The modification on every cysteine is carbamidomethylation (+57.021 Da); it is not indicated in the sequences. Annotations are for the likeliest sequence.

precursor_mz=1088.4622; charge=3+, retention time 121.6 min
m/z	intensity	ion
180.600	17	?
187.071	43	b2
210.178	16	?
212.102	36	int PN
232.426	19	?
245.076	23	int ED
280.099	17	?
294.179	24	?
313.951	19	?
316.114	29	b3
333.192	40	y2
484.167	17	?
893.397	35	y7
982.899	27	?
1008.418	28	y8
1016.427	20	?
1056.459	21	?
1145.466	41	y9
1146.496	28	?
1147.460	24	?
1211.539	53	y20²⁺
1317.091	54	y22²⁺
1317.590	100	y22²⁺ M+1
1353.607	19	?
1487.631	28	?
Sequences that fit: {"GEEDEAPNPTLFTEMDTLQHDGDQMEWK": "90%"}
Formula: C138H203N35O53S2
Calculated mass: 3262.3707 Da
Precursor mass error: -1.8 ppm
Observed mass: 3262.365 Da
Termini: one end was not made by the enzyme
Order taken from the database: G1-E2, D4-A6, P7-N8, P9-Q19, G22-E26, W27-K28

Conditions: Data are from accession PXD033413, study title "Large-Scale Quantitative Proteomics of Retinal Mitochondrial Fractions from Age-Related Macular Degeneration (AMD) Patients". The sample material stems from Homo sapiens. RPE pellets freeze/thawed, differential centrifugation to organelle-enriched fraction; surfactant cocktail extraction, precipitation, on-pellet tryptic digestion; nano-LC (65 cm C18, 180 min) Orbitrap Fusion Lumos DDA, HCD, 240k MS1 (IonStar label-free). Sample details: material: retinal pigment epithelium, organelle-enriched fraction; clinical group: no AMD (Minnesota Grading System stage 1). Digest: trypsin. What were the spectra measured on? Orbitrap Fusion Lumos.